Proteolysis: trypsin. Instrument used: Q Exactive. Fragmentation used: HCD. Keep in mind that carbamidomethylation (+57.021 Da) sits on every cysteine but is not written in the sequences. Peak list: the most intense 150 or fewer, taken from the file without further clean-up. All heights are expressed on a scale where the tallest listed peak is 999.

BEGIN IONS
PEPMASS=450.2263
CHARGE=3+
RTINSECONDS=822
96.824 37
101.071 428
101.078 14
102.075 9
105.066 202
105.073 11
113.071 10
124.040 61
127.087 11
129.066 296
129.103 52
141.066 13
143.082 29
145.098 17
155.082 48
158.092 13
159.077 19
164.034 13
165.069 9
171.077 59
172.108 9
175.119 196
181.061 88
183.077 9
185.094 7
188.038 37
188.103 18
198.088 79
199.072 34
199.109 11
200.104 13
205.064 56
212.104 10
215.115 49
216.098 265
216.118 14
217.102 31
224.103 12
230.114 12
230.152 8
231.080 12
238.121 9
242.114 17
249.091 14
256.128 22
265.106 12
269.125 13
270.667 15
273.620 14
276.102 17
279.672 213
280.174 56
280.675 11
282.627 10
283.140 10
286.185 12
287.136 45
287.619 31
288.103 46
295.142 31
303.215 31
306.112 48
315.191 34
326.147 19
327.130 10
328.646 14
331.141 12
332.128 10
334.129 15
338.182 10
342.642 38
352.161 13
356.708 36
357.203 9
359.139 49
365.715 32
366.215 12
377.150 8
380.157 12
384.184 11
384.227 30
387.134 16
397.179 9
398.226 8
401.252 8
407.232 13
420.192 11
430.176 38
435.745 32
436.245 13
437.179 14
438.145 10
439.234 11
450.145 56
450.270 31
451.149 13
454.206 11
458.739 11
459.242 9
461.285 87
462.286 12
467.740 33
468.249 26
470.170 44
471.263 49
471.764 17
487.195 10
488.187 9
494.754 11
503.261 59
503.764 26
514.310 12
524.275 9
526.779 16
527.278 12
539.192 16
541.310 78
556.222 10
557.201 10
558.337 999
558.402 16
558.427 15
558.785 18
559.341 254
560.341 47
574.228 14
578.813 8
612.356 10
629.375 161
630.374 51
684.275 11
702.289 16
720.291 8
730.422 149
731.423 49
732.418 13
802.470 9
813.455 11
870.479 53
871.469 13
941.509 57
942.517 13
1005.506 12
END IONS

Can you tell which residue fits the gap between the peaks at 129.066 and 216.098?
Taking the difference yields 87.032, in agreement with serine (S), residue mass 87.032.

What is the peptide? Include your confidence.
GASQAGM[+15.9949]TAPGTKR, 99%

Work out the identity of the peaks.
558.337 → y5
101.071 → a2
129.066 → b2
216.098 → b3
279.672 → y5 2+
175.119 → y1
629.375 → y6
730.422 → y7
461.285 → y4
198.088 → b3-H2O
541.310 → y5-NH3
503.261 → y10 2+
205.064 → int. GM[+15.9949]
280.174 → y5 2+ iso1
870.479 → y9-CH4SO
630.374 → y6 iso1
731.423 → y7 iso1
471.263 → y10-CH4SO 2+
306.112 → int. GM[+15.9949]T
155.082 → int. PG
288.103 → int. GM[+15.9949]T-H2O
287.136 → int. ASQ
356.708 → y7-H2O 2+
315.191 → y6 2+
467.740 → y9 2+
365.715 → y7 2+
435.745 → y9-CH4SO 2+
217.102 → b3 iso1
303.215 → y2
384.227 → int. PGTK
503.764 → y10 2+ iso1
256.128 → int. PGT
159.077 → int. AS
326.147 → b4-H2O
188.103 → a3
471.764 → y10-CH4SO 2+ iso1
276.102 → int. AGM[+15.9949]
702.289 → b8-H2O
270.667 → y5-H2O 2+
249.091 → int. M[+15.9949]T
407.232 → y8-CH4SO 2+
141.066 → int. AS-H2O
200.104 → int. QA
158.092 → y1-NH3
436.245 → y9-CH4SO 2+ iso1
269.125 → int. ASQ-H2O
366.215 → y7 2+ iso1
462.286 → y4 iso1
231.080 → int. M[+15.9949]T-H2O
286.185 → y2-NH3
813.455 → y8-CH4SO
494.754 → y10-NH3 2+
439.234 → y8 2+
458.739 → y9-H2O 2+
280.675 → y5 2+ iso2
127.087 → int. PG-CO
454.206 → b6-H2O
327.130 → b4-NH3
238.121 → int. PGT-H2O
459.242 → y9-H2O 2+ iso1
172.108 → int. QA-CO
102.075 → a2 iso1
357.203 → y7-NH3 2+
377.150 → int. AGM[+15.9949]T
230.152 → int. TK

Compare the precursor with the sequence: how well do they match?
Compared with the calculated m/z (450.2261), the error amounts to +0.4 ppm.

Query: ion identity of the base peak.
The ion at m/z 558.337 is y5, corresponding to the last 5 residues (PGTKR), charge 1+.

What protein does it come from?
Calponin-1 (CNN1, P51911), residues 213 to 226.

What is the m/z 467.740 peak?
For m/z 467.740, the assignment is y9 2+: the last 9 residues (GMTAPGTKR), charge 2+.